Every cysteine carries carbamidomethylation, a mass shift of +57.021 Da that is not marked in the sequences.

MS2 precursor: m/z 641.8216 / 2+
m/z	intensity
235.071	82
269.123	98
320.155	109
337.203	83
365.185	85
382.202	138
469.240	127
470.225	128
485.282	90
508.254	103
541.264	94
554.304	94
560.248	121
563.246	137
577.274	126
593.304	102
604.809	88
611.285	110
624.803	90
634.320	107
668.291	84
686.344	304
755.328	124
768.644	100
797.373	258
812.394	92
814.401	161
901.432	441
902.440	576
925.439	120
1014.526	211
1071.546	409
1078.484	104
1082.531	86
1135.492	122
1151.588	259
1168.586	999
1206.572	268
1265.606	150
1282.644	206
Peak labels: y6 686.344 | y7 +Q 814.401 | y8 +S 901.432 | y9 +L 1014.526 | y10 +G 1071.546 | y11 +P 1168.586 | b3 +NPG 269.123 | b4 +L 382.202 | b5 +S 469.240 | y7-NH3 797.373 | y11-NH3 1151.588 | b4-NH3 365.185 | b11-NH3 2+ 560.248
Possible peptides:
- NPGLSQDSSLHK (almost certain)
PTMs: none
Precursor mass error: -2.1 ppm
Matched intensity: 50%
Source protein: SPEM family member 3 (Spem3, A0A1B0GT45)
Protein positions: 735-746
Protein's organism: Mus musculus
Measured neutral mass: 1281.629 Da

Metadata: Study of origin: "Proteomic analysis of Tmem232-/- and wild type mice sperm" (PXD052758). The sample was obtained from Mus musculus. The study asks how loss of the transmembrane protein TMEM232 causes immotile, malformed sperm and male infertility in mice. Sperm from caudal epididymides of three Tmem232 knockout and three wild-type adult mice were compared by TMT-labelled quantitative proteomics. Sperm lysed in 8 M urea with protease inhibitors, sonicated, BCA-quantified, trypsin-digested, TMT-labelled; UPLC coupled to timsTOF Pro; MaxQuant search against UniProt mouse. Conditions of this sample: material: sperm from caudal epididymis; time: 8 weeks old; multiplexed genotypes: Tmem232 knockout and wild type. Digestion enzyme: trypsin. MS instrument: timsTOF Pro. The peak lists were processed by MaxQuant, which moves fragments of known charge to their 1+ m/z.